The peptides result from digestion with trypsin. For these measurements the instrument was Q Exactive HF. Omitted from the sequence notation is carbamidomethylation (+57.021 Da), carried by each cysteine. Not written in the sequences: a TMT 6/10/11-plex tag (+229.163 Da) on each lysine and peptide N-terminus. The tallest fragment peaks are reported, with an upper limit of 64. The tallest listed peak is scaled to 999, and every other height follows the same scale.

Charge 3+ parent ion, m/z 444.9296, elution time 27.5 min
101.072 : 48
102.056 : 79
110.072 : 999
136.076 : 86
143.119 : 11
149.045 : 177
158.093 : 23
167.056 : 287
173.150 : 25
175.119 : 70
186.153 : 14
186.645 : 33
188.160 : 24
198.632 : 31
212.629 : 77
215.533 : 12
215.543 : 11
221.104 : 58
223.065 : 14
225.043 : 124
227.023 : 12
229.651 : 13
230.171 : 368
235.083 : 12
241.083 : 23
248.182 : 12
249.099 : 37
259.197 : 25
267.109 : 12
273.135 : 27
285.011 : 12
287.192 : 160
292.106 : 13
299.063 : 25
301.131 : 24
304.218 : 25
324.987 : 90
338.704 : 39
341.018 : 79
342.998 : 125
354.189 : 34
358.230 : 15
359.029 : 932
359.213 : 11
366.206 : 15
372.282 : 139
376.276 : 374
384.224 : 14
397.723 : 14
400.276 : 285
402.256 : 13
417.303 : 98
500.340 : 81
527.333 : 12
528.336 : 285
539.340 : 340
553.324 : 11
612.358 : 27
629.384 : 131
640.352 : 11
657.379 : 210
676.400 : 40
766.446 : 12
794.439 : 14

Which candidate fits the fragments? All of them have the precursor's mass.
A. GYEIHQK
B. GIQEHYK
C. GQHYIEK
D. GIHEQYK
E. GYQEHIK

GIQEHYK, choice B. Matching b and y ions: 2 for A, 10 for B, 2 for C, 6 for D and 2 for E.

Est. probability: 99%
Assigned peaks: 101.072: imm. Q, 102.056: imm. E, 110.072: imm. H, 136.076: imm. Y, 230.171: cleaved tag, 249.099: int(EH-H2O), 259.197: a1, 267.109: int(EH), 273.135: int(HY-CO), 287.192: b1, 301.131: int(HY), 338.704: y3²⁺, 372.282: a2, 376.276: y1, 397.723: b5²⁺, 400.276: b2, 500.340: a3, 528.336: b3, 539.340: y2, 629.384: a4, 640.352: b4-NH3, 657.379: b4, 676.400: y3, 766.446: a5, 794.439: b5